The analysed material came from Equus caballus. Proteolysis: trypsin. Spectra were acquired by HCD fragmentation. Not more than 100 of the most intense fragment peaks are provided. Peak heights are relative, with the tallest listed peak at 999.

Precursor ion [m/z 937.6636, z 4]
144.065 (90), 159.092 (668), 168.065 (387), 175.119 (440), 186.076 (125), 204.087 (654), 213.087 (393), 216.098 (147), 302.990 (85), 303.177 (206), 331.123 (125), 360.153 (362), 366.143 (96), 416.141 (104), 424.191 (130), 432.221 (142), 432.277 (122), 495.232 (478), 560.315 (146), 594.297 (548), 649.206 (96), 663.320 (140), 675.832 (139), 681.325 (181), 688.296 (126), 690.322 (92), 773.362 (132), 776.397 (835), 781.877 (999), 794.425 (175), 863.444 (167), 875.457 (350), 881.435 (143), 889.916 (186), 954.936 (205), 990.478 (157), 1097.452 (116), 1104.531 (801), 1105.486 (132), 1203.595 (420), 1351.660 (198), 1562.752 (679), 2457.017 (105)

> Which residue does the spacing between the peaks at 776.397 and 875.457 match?
Observed 99.060, residue mass 99.068, matched to valine (V).

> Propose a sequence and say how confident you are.
ASAGHAVSLSQDDGGADDWETDPDFVNDVSEKEQR (almost certain, 99%)

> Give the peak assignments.
- 781.877: y(13)^2+
- 776.397: y(6)
- 1104.531: y(9)
- 1562.752: y(13)
- 159.092: W immonium
- 594.297: b(7)
- 495.232: b(6)
- 175.119: y(1)
- 1203.595: y(10)
- 213.087: internal DP
- 360.153: internal PDF
- 875.457: y(7)
- 303.177: y(2)
- 889.916: y(15)^2+
- 681.325: b(8)
- 794.425: b(9)
- 863.444: b(10)-H2O
- 990.478: y(8)
- 216.098: internal SQ
- 560.315: y(4)
- 881.435: b(10)
- 432.221: y(3)
- 663.320: b(8)-H2O
- 675.832: y(11)^2+
- 773.362: y(13)-NH3^2+
- 424.191: b(5)
- 688.296: internal PDFVND
- 331.123: internal SQD
- 416.141: internal QDDG

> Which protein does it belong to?
Src substrate cortactin (CTTN, F6WKM3), residues 4 to 38.

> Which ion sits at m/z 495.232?
What appears at m/z 495.232 is b(6), namely the first 6 residues (ASAGHA), charge 1+.